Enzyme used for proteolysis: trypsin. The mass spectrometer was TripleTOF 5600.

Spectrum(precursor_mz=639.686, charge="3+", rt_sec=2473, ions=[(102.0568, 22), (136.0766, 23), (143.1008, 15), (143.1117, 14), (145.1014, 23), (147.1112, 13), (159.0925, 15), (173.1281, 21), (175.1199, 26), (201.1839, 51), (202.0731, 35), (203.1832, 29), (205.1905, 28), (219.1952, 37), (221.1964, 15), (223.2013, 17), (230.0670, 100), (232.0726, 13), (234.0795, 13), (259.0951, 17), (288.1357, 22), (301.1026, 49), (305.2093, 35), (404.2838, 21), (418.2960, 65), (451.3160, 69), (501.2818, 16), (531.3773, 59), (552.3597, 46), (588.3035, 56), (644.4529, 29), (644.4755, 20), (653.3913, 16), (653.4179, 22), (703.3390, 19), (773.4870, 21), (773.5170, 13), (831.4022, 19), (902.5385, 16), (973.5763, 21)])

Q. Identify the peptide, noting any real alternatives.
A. (itraq8)-LLLEEALQDSPQTR
Conf.: very strong, 99%

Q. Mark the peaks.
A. imm(E) 102.0568, y1+ 175.1199, b1+ 418.2960, y4+ 501.2818, b2+ 531.3773, y5+ 588.3035, b3+ 644.4755, y6+ 703.3390, b4+ 773.5170, y7+ 831.4022, b5+ 902.5385, b6+ 973.5763

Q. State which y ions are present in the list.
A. y1, y4, y5, y6 and y7.

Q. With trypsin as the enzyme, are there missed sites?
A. There are none.

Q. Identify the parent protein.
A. Adaptor protein, phosphotyrosine interacting with PH domain and leucine zipper 2 (APPL2, A0ABI7ZSX2), residues 81 to 94.